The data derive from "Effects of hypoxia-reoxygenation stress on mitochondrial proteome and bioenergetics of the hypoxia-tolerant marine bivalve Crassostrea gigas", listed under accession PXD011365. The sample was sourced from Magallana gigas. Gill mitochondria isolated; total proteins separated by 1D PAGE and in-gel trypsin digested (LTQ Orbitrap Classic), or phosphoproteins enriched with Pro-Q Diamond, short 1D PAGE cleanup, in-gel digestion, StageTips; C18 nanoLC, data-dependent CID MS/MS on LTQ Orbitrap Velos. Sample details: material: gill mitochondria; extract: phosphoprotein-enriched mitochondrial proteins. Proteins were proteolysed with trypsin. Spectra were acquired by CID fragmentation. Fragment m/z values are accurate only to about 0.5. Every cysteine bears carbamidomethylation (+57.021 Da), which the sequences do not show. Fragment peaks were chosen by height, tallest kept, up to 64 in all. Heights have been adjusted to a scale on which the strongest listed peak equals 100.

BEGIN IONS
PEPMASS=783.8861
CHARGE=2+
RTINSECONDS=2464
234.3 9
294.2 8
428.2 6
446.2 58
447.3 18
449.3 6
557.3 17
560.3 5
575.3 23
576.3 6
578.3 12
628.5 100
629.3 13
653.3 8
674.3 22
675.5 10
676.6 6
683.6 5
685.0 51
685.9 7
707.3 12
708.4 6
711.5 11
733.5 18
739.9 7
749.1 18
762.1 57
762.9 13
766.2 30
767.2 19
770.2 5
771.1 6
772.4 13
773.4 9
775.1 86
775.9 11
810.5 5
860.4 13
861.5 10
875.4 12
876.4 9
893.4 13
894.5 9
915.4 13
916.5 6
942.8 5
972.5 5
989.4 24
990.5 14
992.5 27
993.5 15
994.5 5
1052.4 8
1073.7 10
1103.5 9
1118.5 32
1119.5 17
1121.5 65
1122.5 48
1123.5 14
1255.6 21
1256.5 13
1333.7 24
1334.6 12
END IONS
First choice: TPLHEESVVEPDSK
ID confidence: 99%
Also possible: none found
Formula: C67H107N17O26 | Share of listed intensity explained: 74% | Backbone bonds with an ion: 11 of 13 | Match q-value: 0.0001 | Organism: Magallana gigas | Residues the ladder does not order: P11-D12, S13-K14
Fragment matches: 234.3 [y2]; 294.2 [b3-H2O]; 428.2 [y4-H2O]; 446.2 [y4]; 447.3 [y4 iso1]; 449.3 [b4]; 557.3 [y5-H2O]; 560.3 [b5-H2O]; 575.3 [y5]; 576.3 [y5 iso1]; 578.3 [b5]; 628.5 [y11^2]; 674.3 [y6]; 675.5 [y6 iso1]; 685.0 [y12^2]; 707.3 [b6]; 708.4 [b6 iso1]; 733.5 [y13^2]; 773.4 [y7]; 775.1 [parent-H2O^2]; 860.4 [y8]; 875.4 [b8-H2O]; 876.4 [b8-H2O iso1]; 893.4 [b8]; 894.5 [b8 iso1]; 972.5 [y9-NH3]; 989.4 [y9]; 990.5 [y9 iso1]; 992.5 [b9]; 993.5 [b9 iso1]; 1103.5 [b10-H2O]; 1118.5 [y10]; 1119.5 [y10 iso1]; 1121.5 [b10]; 1122.5 [b10 iso1]; 1255.6 [y11]; 1256.5 [y11 iso1]; 1333.7 [b12]; 1334.6 [b12 iso1]